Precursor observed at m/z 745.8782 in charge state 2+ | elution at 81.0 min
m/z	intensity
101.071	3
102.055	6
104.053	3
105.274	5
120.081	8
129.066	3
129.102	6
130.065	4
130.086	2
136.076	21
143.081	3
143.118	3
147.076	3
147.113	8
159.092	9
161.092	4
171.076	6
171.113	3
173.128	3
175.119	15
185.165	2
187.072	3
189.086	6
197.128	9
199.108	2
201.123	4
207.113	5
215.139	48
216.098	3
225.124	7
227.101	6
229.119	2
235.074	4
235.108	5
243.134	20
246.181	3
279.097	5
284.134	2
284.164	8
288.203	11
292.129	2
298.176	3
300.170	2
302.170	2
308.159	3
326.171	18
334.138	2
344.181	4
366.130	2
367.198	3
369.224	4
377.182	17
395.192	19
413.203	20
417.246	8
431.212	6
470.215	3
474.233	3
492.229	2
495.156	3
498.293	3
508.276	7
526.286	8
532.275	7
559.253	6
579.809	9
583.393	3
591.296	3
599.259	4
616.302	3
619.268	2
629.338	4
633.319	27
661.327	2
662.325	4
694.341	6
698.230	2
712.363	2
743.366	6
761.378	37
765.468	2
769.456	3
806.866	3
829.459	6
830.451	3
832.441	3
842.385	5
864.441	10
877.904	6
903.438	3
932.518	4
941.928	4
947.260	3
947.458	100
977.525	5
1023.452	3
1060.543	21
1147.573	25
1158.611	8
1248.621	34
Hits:
* EITSLWQTDELR	firm
Modified residues: none
Elemental formula: C65H103N17O23
Calculated mass: 1489.7413 Da
Explained intensity: 59%
Backbone bonds with an ion: 10 of 11
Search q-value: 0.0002
Labelled peaks:
imm(Q)	101.071
a(1)	102.055
imm(W)	159.092
TS-CO internal	161.092
TS-H2O internal	171.076
SL-CO internal	173.128
y(1)	175.119
TS internal	189.086
SL internal	201.123
a(2)	215.139
b(2)-H2O	225.124
b(2)	243.134
y(2)	288.203
LW internal	300.170
ITS internal	302.170
b(3)-H2O	326.171
b(3)	344.181
b(4)-H2O	413.203
y(3)	417.246
b(4)	431.212
y(7)(2+)	474.233
b(5)-H2O	526.286
y(4)	532.275
y(5)	633.319
b(6)-H2O	712.363
y(6)-H2O	743.366
y(6)	761.378
y(7)	947.458
y(8)	1060.543
y(9)	1147.573
y(10)	1248.621

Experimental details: Source organism: Marchantia polymorpha. Sample details: run type: fraction series; material: thallus with rhizoids; pooled conditions: Tak-1, Tak-2, Mpfer-1, Mpmri-1; extract: strong cation exchange fractionation; fraction: SCX fraction 6. Proteins were subjected to digestion with trypsin. Acquisition: HCD on Q Exactive Plus.